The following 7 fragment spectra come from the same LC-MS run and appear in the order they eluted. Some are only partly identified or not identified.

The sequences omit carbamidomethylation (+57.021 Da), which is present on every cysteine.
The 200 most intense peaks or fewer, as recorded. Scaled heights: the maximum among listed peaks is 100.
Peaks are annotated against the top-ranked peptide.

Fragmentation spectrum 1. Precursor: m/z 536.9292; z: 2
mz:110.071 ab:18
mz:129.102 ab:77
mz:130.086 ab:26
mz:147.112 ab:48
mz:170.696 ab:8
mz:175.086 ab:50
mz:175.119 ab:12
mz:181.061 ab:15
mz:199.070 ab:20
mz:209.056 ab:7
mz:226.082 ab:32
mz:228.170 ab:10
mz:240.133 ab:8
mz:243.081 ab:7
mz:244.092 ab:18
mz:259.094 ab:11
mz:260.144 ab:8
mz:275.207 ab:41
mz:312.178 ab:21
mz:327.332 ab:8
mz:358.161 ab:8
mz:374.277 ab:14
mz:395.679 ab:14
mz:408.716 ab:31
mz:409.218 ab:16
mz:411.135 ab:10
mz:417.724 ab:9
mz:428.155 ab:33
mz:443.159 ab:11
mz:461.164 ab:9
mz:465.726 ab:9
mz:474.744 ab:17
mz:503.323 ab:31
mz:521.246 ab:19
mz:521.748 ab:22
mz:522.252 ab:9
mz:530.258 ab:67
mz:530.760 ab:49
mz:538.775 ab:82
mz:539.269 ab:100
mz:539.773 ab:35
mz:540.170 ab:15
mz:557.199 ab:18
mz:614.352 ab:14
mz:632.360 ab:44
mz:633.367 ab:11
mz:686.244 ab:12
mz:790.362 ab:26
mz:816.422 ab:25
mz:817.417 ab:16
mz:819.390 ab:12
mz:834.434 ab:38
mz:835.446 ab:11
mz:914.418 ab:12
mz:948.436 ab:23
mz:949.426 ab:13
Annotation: -
Plausible peptides: no confident match

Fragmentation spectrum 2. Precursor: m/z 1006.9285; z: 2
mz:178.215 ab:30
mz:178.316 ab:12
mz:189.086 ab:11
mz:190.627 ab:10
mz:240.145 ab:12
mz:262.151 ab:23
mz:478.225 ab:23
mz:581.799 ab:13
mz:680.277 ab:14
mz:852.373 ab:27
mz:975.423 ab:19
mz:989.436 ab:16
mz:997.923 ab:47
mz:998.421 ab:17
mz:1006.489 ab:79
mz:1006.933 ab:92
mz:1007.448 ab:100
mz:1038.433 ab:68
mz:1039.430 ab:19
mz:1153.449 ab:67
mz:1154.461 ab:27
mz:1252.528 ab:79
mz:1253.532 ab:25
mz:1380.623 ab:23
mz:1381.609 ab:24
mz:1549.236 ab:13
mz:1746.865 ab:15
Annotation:
y2: 262.15
y4: 478.23
y6: 680.28
y8: 852.37
y10: 1038.43
y11: 1153.45
y12: 1252.53
y13: 1380.62
b9: 975.42
a2: 189.09
precursor-H2O^2+: 997.92
precursor^2+: 1006.93
precursor-H2O^2+ M+1: 998.42
y10 M+1: 1039.43
y11 M+1: 1154.46
y12 M+1: 1253.53
Plausible peptides: {"ESESEAKVDGETASDSESR": "strong, 90%"}
Modified residues: none
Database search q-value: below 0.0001

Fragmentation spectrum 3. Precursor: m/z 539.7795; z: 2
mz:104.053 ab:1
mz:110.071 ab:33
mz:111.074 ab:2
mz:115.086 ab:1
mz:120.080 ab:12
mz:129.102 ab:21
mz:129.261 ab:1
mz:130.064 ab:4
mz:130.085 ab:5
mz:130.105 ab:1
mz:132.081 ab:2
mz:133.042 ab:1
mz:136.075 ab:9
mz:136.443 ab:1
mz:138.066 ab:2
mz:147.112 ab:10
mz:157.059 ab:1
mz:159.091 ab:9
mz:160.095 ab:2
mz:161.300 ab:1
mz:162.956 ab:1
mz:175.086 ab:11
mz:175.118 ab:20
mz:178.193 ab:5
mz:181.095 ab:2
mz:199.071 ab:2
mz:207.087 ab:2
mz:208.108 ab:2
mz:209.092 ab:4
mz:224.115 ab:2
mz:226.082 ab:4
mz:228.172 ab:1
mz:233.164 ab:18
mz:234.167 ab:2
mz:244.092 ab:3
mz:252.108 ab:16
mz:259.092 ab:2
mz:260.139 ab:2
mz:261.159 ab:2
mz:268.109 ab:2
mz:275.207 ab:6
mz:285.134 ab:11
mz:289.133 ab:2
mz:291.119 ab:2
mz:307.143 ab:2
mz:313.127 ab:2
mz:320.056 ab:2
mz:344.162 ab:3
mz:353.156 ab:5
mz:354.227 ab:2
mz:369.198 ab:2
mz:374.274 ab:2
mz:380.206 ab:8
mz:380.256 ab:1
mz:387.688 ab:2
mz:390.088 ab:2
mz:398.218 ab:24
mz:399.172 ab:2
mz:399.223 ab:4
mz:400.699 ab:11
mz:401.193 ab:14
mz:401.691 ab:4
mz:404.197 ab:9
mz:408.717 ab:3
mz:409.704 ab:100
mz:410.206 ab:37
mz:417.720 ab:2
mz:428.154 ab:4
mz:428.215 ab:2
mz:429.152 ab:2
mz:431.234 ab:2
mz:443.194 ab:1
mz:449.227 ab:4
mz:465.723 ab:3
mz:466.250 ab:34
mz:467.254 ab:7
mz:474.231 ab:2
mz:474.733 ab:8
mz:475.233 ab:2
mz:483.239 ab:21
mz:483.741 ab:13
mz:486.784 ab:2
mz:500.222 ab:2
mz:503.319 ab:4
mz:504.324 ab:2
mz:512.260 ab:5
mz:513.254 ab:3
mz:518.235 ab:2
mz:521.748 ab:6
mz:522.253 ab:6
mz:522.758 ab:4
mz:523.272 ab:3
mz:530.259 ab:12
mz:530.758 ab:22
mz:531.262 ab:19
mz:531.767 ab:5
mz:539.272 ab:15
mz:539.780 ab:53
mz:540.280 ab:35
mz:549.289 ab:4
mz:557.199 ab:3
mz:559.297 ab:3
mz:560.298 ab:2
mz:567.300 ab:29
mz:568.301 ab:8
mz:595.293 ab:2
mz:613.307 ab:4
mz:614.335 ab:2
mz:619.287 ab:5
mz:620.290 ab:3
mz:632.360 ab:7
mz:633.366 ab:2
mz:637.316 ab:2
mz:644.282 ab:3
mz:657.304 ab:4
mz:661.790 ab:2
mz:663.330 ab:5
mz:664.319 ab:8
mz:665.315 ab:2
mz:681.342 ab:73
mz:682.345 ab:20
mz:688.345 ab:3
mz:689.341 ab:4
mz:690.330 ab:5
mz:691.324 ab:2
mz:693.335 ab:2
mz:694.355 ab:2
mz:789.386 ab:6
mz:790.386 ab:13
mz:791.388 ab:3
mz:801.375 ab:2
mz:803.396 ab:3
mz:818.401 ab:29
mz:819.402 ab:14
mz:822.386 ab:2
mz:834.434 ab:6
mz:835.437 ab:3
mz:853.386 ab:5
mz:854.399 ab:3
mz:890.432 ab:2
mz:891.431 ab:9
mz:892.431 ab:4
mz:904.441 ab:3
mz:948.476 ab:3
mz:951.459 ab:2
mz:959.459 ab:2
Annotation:
y1: 175.12
y3: 369.20
y4: 466.25
y5: 567.30
y6: 681.34
y7: 818.40
y7^2+: 409.70
y8^2+: 483.24
b2: 261.16
b3: 398.22
b4: 512.26
b5: 613.31
b8: 904.44
y4-NH3: 449.23
y5-H2O: 549.29
y6-H2O: 663.33
y6-NH3: 664.32
y7-NH3: 801.38
y7-H2O^2+: 400.70
y7-NH3^2+: 401.19
y8-H2O^2+: 474.23
b3-H2O: 380.21
b5-H2O: 595.29
b6-NH3: 693.34
a2: 233.16
precursor^2+: 539.78
internal HN-CO: 224.12
internal HN: 252.11
internal FH: 285.13
internal HNT: 353.16
internal FHNT: 500.22
imm(H): 110.07
imm(F): 120.08
imm(H) M+1: 111.07
a2 M+1: 234.17
b3 M+1: 399.22
y7-NH3^2+ M+1: 401.69
y7^2+ M+1: 410.21
y4 M+1: 467.25
y8^2+ M+1: 483.74
precursor^2+ M+1: 540.28
y5 M+1: 568.30
y6 M+1: 682.35
y7 M+1: 819.40
Plausible peptides: {"LFHNTPGHR": "very strong, 99%"}
Modified residues: none
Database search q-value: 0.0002

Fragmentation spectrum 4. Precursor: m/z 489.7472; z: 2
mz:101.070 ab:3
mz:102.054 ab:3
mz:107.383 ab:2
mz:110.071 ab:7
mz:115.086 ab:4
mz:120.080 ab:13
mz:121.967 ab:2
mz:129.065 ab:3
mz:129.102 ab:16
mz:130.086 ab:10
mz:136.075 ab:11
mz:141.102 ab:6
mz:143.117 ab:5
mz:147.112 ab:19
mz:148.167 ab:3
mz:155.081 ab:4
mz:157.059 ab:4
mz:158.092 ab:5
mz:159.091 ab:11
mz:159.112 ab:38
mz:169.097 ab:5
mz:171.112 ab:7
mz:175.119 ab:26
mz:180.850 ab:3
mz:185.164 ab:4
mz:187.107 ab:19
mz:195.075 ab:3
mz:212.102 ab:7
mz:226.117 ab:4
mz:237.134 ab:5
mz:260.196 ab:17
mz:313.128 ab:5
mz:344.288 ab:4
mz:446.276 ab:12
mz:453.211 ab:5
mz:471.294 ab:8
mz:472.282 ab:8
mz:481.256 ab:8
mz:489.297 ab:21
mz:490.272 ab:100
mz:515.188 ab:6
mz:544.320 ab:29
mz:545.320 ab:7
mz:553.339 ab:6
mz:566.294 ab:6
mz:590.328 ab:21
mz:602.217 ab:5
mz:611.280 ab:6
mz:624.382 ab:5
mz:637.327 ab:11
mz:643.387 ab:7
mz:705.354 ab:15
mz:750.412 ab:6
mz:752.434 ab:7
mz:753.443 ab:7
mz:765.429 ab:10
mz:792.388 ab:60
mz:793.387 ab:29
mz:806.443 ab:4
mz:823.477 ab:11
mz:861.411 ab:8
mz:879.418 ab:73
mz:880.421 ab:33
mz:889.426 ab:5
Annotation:
y1: 147.11
y2: 260.20
y3: 446.28
y5: 590.33
y6: 705.35
y7: 792.39
y8: 879.42
b2: 187.11
y1-H2O: 129.10
y1-NH3: 130.09
y8-H2O: 861.41
b2-H2O: 169.10
a2: 159.11
imm(W): 159.09
y7 M+1: 793.39
y8 M+1: 880.42
Plausible peptides: {"VSSDGSWLK": "very strong, 99%"}
Modified residues: none
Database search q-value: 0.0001

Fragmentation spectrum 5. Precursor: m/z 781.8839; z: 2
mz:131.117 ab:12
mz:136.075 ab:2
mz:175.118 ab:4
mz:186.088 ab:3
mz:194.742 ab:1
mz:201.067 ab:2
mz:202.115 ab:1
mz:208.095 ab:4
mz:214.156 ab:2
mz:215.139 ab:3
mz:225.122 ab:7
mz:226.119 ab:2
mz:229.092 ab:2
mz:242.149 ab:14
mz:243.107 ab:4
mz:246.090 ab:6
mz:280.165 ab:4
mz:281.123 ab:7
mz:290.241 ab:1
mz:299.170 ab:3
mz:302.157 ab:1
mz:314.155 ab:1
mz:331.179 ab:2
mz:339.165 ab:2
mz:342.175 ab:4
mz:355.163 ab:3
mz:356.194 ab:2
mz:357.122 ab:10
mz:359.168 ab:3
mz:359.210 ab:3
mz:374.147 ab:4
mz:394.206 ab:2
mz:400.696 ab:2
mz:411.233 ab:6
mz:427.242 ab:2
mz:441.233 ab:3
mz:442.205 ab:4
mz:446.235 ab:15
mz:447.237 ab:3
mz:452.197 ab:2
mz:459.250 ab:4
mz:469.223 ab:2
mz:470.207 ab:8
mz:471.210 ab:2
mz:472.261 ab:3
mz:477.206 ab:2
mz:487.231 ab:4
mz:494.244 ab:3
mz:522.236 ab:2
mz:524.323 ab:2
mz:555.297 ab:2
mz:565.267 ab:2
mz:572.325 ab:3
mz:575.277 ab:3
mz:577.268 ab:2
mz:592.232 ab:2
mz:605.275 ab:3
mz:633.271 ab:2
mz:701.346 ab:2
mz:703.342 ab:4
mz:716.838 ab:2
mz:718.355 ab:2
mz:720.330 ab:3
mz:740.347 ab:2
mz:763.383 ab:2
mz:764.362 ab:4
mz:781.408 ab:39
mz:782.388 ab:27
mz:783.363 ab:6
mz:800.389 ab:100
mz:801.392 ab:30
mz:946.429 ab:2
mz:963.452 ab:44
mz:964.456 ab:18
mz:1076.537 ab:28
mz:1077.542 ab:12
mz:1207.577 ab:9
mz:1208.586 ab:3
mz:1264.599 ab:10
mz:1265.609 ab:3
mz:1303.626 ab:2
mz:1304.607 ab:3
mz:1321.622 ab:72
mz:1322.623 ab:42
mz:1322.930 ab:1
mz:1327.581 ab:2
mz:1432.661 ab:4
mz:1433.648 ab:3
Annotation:
y1: 175.12
y11: 1264.60
y12: 1321.62
b2: 242.15
b3: 299.17
y3-NH3: 342.18
y9-NH3: 963.45
y12-H2O: 1303.63
y12-NH3: 1304.61
y13-NH3: 1432.66
y13-NH3^2+: 716.84
b2-NH3: 225.12
a2: 214.16
internal GPA: 226.12
y9-NH3 M+1: 964.46
y11 M+1: 1265.61
y12 M+1: 1322.62
Plausible peptides: {"LQGHFHCVGPASPR": "strong, 90%"}
Modified residues: only the fixed ones
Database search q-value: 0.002

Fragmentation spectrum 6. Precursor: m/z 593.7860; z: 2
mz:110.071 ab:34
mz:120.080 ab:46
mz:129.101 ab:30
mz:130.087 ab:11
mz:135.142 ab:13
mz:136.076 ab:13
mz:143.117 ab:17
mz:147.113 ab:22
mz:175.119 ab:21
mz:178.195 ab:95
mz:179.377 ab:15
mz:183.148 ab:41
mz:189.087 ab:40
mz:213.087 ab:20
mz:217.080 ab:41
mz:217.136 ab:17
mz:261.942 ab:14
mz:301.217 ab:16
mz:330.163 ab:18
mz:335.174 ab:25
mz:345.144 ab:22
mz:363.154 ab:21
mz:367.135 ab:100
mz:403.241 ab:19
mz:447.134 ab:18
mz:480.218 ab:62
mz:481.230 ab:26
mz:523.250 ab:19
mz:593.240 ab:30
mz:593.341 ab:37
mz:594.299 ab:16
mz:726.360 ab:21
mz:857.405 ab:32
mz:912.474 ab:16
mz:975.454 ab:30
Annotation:
y1: 147.11
y3: 335.17
y6: 726.36
y7: 857.41
b2: 217.08
b3: 330.16
y1-H2O: 129.10
y1-NH3: 130.09
a2: 189.09
imm(F): 120.08
Plausible peptides: {"SEIMMFIMGK": "very strong, 99%"}
Modified residues: none
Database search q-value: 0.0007

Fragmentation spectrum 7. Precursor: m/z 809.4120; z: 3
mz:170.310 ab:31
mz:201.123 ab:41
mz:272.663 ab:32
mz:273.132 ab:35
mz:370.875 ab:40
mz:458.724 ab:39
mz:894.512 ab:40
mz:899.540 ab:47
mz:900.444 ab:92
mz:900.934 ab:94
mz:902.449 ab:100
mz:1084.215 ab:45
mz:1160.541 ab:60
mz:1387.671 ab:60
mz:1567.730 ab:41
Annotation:
y7: 902.45
y9: 1160.54
y11: 1387.67
y15^2+: 900.44
b2: 201.12
Plausible peptides: {"LSLEAIPDTVNLEEPFHITCK": "strong, 90%"}
Modified residues: only the fixed ones
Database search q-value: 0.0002

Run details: Sample organism: Homo sapiens. The sample: material: retinal pigment epithelium, organelle-enriched fraction; clinical group: no AMD (Minnesota Grading System stage 1). Proteolysis: trypsin. Run on Orbitrap Fusion Lumos.